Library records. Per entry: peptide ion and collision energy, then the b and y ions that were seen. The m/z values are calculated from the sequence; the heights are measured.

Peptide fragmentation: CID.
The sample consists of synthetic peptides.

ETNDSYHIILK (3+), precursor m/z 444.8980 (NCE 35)
147.113, 29 [y1]; 187.144, 9 [y3^2]; 231.098, 16 [b2]; 243.686, 18 [y4^2]
260.197, 134 [y2]; 312.216, 118 [y5^2]; 345.140, 9 [b3]; 373.281, 52 [y3]
393.747, 417 [y6^2]; 424.164, 113 [b7^2]; 437.263, 1000 [y7^2]; 460.167, 11 [b4]
480.707, 5 [b8^2]; 486.365, 85 [y4]; 494.777, 785 [y8^2]; 537.249, 8 [b9^2]
547.199, 6 [b5]; 551.798, 811 [y9^2]; 593.791, 19 [b10^2]; 602.322, 23 [y10^2]
623.424, 17 [y5]; 710.263, 1 [b6]; 786.487, 2 [y6]; 847.322, 1 [b7]
873.519, 1 [y7]; 960.406, 2 [b8]; 1073.490, 1 [b9]

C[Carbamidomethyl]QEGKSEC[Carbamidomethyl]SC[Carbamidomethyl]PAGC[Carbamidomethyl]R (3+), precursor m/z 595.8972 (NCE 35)
175.119, 4 [y1]; 232.108, 3 [y4^2]; 280.634, 22 [y5^2]; 289.096, 17 [b2]
302.131, 1 [b5^2]; 335.150, 2 [y2]; 345.647, 2 [b6^2]; 360.649, 18 [y6^2]
392.171, 21 [y3]; 404.165, 8 [y7^2]; 410.169, 11 [b7^2]; 418.139, 19 [b3]
463.208, 16 [y4]; 475.161, 7 [b4]; 484.181, 33 [y8^2]; 490.184, 10 [b8^2]
533.700, 29 [b9^2]; 548.702, 38 [y9^2]; 560.261, 1000 [y5]; 592.218, 1 [y10^2]
603.255, 6 [b5]; 613.715, 48 [b10^2]; 662.242, 7 [b11^2]; 684.776, 67 [y12^2]
690.288, 16 [b6]; 697.760, 17 [b12^2]; 720.292, 31 [y6]; 726.271, 24 [b13^2]
749.298, 105 [y13^2]; 806.286, 17 [b14^2]; 807.324, 25 [y7]; 813.327, 20 [y14^2]
819.330, 35 [b7]; 967.354, 6 [y8]; 979.361, 9 [b8]; 1066.393, 5 [b9]
1183.429, 1 [y10]; 1226.423, 6 [b10]

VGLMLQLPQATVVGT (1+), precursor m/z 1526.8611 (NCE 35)
476.271, 2 [y5]; 514.306, 9 [b5]; 547.309, 5 [y6]; 642.364, 27 [b6]
675.367, 2 [y7]; 755.448, 170 [b7]; 772.420, 506 [y8]; 852.501, 13 [b8]
885.504, 100 [y9]; 980.560, 57 [b9]; 1013.563, 31 [y10]; 1051.597, 229 [b10]
1126.647, 32 [y11]; 1152.645, 175 [b11]; 1251.713, 521 [b12]; 1257.687, 18 [y12]
1350.781, 1000 [b13]; 1370.771, 6 [y13]; 1407.803, 255 [b14]; 1427.793, 4 [y14]

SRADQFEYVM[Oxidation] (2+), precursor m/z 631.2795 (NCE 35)
244.140, 12 [b2]; 265.122, 227 [y2]; 315.178, 11 [b3]; 353.169, 19 [b6^2]
428.185, 253 [y3]; 430.204, 41 [b4]; 499.222, 182 [b8^2]; 548.757, 329 [b9^2]
557.228, 154 [y4]; 558.263, 150 [b5]; 704.296, 80 [y5]; 705.331, 165 [b6]
832.355, 24 [y6]; 834.374, 447 [b7]; 947.382, 10 [y7]; 997.437, 458 [b8]
1018.419, 19 [y8]; 1096.506, 1000 [b9]

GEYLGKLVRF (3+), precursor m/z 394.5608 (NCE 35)
166.086, 9 [y1]; 187.071, 105 [b2]; 211.132, 1 [y3^2]; 267.674, 15 [y4^2]
322.187, 6 [y2]; 324.671, 19 [b6^2]; 331.721, 4 [y5^2]; 350.135, 23 [b3]
360.232, 73 [y6^2]; 381.213, 12 [b7^2]; 416.774, 99 [y7^2]; 421.256, 19 [y3]
430.747, 1 [b8^2]; 463.219, 12 [b4]; 498.305, 1000 [y8^2]; 508.798, 9 [b9^2]
520.240, 3 [b5]; 534.340, 23 [y4]; 562.827, 11 [y9^2]; 648.335, 7 [b6]
662.435, 1 [y5]; 719.456, 2 [y6]; 761.419, 2 [b7]

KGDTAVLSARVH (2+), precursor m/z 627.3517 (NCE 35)
186.124, 12 [b2]; 255.145, 48 [y2]; 301.151, 195 [b3]; 343.198, 13 [b7^2]
391.238, 4 [y7^2]; 402.198, 34 [b4]; 411.246, 95 [y3]; 422.232, 11 [b9^2]
473.235, 126 [b5]; 477.280, 38 [y9^2]; 482.283, 225 [y4]; 500.283, 201 [b10^2]
534.793, 82 [y10^2]; 549.817, 222 [b11^2]; 563.304, 356 [y11^2]; 569.315, 728 [y5]
572.304, 294 [b6]; 682.399, 1000 [y6]; 685.388, 327 [b7]; 772.420, 87 [b8]
781.468, 576 [y7]; 843.457, 58 [b9]; 852.505, 307 [y8]; 953.553, 357 [y9]
999.558, 105 [b10]; 1068.580, 85 [y10]; 1098.627, 472 [b11]; 1125.601, 234 [y11]

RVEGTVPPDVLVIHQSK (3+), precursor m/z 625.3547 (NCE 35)
234.145, 19 [y2]; 250.135, 6 [y4^2]; 256.177, 6 [b2]; 272.148, 6 [b5^2]
306.677, 16 [y5^2]; 356.211, 51 [y6^2]; 362.203, 52 [y3]; 370.208, 17 [b7^2]
385.219, 31 [b3]; 412.753, 59 [y7^2]; 418.735, 5 [b8^2]; 442.241, 6 [b4]
462.287, 164 [y8^2]; 476.248, 49 [b9^2]; 499.262, 223 [y4]; 525.783, 308 [b10^2]
543.289, 142 [b5]; 568.327, 43 [y10^2]; 582.325, 339 [b11^2]; 612.346, 412 [y5]
616.854, 864 [y11^2]; 631.859, 70 [b12^2]; 642.357, 1000 [b6]; 666.388, 19 [y12^2]
688.401, 48 [b13^2]; 711.415, 416 [y6]; 716.912, 15 [y13^2]; 739.410, 18 [b7]
745.422, 27 [y14^2]; 756.930, 150 [b14^2]; 809.944, 11 [y15^2]; 820.960, 123 [b15^2]
824.499, 259 [y7]; 859.478, 8 [y16^2]; 864.476, 100 [b16^2]; 923.567, 55 [y8]
951.489, 277 [b9]; 1038.594, 41 [y9]; 1050.558, 167 [b10]; 1135.647, 133 [y10]
1163.642, 53 [b11]; 1232.700, 30 [y11]; 1262.710, 19 [b12]; 1331.768, 1 [y12]
1375.794, 20 [b13]